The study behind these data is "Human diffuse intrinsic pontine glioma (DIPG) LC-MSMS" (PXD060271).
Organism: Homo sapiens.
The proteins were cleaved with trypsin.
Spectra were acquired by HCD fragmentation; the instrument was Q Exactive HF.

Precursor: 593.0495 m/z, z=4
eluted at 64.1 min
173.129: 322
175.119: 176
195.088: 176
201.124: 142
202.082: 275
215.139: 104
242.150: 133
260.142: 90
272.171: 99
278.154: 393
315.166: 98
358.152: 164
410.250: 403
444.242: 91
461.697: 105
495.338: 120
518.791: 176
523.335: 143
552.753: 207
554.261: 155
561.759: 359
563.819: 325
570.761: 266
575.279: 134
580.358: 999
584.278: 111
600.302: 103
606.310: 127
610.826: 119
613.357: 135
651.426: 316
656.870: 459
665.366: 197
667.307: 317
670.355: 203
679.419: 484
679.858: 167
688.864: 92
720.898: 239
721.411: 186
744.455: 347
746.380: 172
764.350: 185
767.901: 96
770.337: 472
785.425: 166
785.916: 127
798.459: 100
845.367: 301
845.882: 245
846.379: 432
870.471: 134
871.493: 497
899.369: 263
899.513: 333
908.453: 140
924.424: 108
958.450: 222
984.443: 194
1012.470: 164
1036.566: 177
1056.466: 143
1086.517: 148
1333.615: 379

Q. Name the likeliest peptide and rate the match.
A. RPVGIGVYGHPSHLESEFEMK
How sure: 99%

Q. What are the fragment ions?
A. y2-H2O at 260.14 | y2 at 278.15 | YGH internal at 358.15 | b4 at 410.25 | a5 at 495.34 | b10++ at 518.79 | b5 at 523.34 | y4 at 554.26 | b6 at 580.36 | b12++ at 610.83 | a7 at 651.43 | y11++ at 667.31 | b13-H2O++ at 670.36 | b7 at 679.42 | y13++ at 764.35 | y6 at 770.34 | y14++ at 845.88 | y14++ isotope at 846.38 | y7 at 899.37 | b9 at 899.51 | b17++ at 908.45 | y8 at 1012.47 | b10 at 1036.57 | y11 at 1333.62

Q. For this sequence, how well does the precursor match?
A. Using the theoretical m/z of 593.0481, one obtains an error of +2.3 ppm.

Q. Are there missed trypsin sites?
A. None were missed.

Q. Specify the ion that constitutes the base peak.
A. The peak at m/z 580.358 belongs to b6, i.e. the first 6 residues (RPVGIG), charge 1+.